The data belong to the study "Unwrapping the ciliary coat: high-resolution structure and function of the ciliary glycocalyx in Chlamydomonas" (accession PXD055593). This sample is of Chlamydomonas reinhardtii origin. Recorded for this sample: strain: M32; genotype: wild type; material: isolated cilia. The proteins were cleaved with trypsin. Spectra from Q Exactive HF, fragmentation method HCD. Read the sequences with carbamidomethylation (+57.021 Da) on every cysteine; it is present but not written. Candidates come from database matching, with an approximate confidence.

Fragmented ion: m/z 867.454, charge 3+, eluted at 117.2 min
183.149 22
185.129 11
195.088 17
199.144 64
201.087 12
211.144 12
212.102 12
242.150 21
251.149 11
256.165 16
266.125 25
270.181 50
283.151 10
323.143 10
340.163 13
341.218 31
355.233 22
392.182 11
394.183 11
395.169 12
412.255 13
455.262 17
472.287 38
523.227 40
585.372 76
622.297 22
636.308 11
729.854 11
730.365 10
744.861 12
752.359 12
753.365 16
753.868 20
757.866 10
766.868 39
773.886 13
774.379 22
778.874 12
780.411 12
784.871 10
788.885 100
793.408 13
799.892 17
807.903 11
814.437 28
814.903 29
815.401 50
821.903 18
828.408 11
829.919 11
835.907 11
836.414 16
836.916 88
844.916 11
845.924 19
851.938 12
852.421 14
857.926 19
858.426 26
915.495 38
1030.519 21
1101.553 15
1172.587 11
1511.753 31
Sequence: VVAALLEAGHQPNQAADTGGDIPLSR - 0.90
Mods: none
Monoisotopic mass: 2599.3354 Da
Share of listed intensity explained: 38%
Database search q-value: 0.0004
Protein: Flagellar associated protein (CHLRE_14g614850v5, A0A2K3CXH6)
Observed mass: 2599.340 Da
Order not shown by the fragments: L5-Q11, P12-Q14, G19-D21, P23-R26
Fragment annotation:
- 199.144: b2
- 242.150: internal VAA
- 256.165: internal AAL
- 266.125: internal AGH
- 270.181: b3
- 340.163: internal QPN
- 341.218: b4
- 355.233: internal VAAL
- 394.183: internal AGHQ
- 395.169: internal EAGH
- 455.262: y4-17
- 472.287: y4
- 585.372: y5
- 814.437: y8
- 915.495: y9
- 1030.519: y10
- 1101.553: y11
- 1172.587: y12
- 1511.753: y15